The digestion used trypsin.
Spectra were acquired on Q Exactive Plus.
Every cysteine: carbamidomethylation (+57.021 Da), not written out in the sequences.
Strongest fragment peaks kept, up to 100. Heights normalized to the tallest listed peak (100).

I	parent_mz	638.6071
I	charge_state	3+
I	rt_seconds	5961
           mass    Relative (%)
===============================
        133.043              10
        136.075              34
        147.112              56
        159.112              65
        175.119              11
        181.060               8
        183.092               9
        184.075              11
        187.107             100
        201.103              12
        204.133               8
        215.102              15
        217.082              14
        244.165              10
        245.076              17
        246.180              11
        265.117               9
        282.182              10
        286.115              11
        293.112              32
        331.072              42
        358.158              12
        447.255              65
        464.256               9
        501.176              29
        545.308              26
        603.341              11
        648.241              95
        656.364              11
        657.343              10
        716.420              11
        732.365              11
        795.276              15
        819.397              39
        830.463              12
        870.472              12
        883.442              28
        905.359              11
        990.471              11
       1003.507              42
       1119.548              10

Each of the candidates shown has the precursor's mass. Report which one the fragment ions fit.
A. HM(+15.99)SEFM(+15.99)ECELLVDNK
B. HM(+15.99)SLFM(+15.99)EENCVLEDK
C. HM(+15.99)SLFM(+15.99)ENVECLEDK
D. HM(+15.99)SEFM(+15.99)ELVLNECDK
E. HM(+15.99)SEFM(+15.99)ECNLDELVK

Candidate E. Per candidate, the matched b and y ions number 6 for A, 2 for B, 1 for C, 5 for D and 9 for E.

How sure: very high
Ions assigned: 147.112 = y(1), 246.180 = y(2), 603.341 = y(5), 716.420 = y(6), 830.463 = y(7), 1119.548 = y(9), 501.176 = b(4), 648.241 = b(5), 795.276 = b(6), 358.158 = internal-LDE, 133.043 = imm. C(cam)